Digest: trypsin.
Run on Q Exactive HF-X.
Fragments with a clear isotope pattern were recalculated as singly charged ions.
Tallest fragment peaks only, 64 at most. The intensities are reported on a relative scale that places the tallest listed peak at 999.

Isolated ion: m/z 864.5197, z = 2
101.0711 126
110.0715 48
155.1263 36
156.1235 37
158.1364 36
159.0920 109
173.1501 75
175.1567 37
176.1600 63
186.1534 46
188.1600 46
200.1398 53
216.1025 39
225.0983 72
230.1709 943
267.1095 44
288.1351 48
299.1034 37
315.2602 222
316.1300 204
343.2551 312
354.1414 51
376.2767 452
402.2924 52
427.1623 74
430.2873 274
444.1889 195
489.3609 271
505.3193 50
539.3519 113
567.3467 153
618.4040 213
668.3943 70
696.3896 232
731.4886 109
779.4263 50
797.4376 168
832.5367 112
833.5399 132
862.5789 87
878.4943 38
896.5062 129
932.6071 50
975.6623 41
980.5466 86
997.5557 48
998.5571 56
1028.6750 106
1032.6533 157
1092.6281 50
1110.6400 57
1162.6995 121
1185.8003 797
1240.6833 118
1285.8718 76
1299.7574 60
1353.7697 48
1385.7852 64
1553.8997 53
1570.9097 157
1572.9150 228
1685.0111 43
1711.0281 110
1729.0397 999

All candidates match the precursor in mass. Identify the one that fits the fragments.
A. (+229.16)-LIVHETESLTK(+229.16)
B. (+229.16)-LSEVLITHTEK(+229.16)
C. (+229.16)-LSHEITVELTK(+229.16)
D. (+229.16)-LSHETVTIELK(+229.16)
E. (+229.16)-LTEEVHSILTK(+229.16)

(+229.16)-LSHETVTIELK(+229.16), labeled D.

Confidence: very strong, 99%
Fragment matches:
230.1709  cleaved tag
376.2767  y1
343.2551  b1
430.2873  b2
489.3609  y2
696.3896  b4
315.2602  a1
618.4040  y3
797.4376  b5
1032.6533  y7
567.3467  b3
896.5062  b6
539.3519  a3
832.5367  y5
731.4886  y4
668.3943  a4
1385.7852  y10
1110.6400  b8
998.5571  b7 M+1
402.2924  a2
354.1414  internal SHE
1092.6281  b8-H2O
779.4263  b5-H2O
110.0715  imm. H
997.5557  b7
878.4943  b6-H2O